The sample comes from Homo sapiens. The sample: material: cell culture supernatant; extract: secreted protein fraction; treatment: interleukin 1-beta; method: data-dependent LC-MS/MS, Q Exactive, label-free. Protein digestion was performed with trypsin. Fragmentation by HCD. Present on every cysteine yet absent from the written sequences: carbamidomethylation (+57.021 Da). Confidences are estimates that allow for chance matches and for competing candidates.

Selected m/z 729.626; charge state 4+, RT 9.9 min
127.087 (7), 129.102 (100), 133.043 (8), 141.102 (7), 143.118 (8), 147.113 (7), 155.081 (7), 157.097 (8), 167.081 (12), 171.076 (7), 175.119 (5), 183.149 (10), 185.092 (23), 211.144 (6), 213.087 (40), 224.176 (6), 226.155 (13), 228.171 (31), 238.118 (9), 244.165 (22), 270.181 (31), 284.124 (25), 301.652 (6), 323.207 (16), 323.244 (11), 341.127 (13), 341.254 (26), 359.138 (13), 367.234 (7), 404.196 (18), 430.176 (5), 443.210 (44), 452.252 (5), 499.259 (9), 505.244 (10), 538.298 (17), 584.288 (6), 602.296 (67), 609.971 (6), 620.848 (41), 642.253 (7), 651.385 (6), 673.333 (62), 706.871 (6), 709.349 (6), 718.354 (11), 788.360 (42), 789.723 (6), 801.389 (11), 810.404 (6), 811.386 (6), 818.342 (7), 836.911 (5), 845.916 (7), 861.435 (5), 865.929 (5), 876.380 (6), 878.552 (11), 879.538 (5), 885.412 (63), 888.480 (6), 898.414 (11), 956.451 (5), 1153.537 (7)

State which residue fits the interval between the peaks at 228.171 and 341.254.
Delta = 113.083; match: leucine or isoleucine (L/I) (residue mass 113.084).

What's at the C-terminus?
Lysine, written K.

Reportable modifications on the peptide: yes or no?
No, none.

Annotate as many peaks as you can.
mz,ion
147.11,y1
244.17,y2
404.20,y3
505.24,y4
602.30,y5
301.65,y5²⁺
673.33,y6
788.36,y7
885.41,y8
443.21,y8²⁺
956.45,y9
228.17,b2
341.25,b3
878.55,b8
888.48,b16²⁺
129.10,y1-H2O
226.16,y2-H2O
584.29,y5-H2O
211.14,b2-NH3
323.24,b3-H2O
367.23,b7-NH3²⁺
157.10,int. SP-CO
167.08,int. SP-H2O
185.09,int. SP
213.09,int. PD
284.12,int. APD
323.21,int. PPK
341.13,int. PTC-H2O
359.14,int. PTC
430.18,int. APTC
452.25,int. PPEK
538.30,int. PPKSQ
642.25,int. PDAPTC
133.04,imm. C(cam)

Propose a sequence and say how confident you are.
VKLPPKSQPPEKTEESPSAPDAPTCPK (99%)

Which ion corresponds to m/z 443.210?
The peak at m/z 443.210 belongs to y8²⁺, i.e. the last 8 residues (PDAPTCPK), charge 2+.

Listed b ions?
b2, b3, b8 and b16.